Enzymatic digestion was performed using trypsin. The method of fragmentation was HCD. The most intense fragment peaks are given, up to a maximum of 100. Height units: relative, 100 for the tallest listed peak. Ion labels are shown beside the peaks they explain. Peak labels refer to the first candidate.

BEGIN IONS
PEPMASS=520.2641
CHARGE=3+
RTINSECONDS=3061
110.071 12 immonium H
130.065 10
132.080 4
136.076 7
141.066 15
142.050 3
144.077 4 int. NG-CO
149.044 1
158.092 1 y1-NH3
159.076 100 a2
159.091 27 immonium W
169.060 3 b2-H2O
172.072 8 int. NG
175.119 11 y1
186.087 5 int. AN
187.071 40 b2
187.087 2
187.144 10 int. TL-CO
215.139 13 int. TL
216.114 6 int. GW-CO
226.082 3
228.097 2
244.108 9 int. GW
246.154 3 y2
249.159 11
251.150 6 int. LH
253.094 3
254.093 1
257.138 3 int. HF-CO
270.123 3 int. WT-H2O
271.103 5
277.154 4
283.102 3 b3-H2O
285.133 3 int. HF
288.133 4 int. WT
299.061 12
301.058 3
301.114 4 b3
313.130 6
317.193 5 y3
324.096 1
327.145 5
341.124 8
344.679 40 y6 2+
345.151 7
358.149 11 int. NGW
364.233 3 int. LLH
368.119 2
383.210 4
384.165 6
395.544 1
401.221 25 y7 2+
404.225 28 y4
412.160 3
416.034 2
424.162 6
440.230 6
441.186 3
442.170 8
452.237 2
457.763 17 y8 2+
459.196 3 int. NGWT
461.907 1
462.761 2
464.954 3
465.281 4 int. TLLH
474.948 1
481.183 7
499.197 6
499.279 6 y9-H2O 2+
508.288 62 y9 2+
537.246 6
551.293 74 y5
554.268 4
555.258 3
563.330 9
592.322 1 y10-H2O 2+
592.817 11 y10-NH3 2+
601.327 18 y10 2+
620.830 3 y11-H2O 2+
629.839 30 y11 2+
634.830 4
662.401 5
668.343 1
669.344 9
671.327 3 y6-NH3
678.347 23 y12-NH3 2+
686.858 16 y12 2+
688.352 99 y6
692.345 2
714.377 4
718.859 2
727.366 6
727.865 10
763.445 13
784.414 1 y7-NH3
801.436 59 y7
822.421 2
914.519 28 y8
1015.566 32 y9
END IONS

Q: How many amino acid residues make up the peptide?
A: Its length is 14 residues.

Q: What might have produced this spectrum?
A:
1) DANGWTLLHFSAAR, firm, 99%

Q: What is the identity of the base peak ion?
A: m/z 159.076 = a2; the first 2 residues (DA), charge 1+, minus CO.

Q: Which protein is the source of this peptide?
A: Ankyrin repeat and SOCS box protein 7 (ASB7, Q9H672), residues 44 to 57.

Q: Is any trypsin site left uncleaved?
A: The peptide contains none.

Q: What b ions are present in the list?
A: b2 and b3.